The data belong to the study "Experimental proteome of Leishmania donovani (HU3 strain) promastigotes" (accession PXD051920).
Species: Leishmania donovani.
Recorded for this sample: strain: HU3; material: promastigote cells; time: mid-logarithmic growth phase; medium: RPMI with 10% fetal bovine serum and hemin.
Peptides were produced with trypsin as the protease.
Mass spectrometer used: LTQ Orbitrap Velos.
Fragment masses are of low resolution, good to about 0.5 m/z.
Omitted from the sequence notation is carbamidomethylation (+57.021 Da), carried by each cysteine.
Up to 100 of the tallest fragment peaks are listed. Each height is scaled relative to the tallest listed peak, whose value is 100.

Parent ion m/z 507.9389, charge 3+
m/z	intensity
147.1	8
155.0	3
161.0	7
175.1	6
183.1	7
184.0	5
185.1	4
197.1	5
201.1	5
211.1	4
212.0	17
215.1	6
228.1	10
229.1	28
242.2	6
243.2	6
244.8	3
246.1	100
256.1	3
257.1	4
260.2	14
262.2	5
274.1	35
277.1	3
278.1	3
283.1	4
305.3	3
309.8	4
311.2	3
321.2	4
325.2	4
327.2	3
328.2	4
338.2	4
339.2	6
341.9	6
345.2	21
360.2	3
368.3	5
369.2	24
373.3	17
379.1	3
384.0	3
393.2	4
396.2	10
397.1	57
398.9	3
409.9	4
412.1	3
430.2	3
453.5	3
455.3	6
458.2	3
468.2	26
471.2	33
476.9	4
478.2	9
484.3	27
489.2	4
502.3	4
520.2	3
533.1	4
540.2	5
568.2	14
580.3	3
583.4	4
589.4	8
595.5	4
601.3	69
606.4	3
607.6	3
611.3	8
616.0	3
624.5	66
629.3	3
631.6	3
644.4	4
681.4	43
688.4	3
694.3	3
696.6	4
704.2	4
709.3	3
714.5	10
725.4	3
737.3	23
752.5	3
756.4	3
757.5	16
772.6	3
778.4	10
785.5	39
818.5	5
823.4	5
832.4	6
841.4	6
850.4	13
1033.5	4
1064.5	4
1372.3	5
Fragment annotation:
y1 147.1
y2 260.2
y4 471.2
y7 818.5
y9 1064.5
y11(2+) 624.5
b2 274.1
b3 345.2
b4 458.2
b6 704.2
b7 841.4
b12(2+) 688.4
b2-H2O 256.1
a2 246.1
y10(2+) or b5 589.4
y6 or y12(2+) 681.4
Call: CIAIMDHPIPNLK
Certainty: 99%
Modifications: only the fixed ones
Theoretical neutral mass: 1520.7843 Da
Matched intensity: 34%
Cleavages seen: 8 of 12
Neutral mass: 1520.795 Da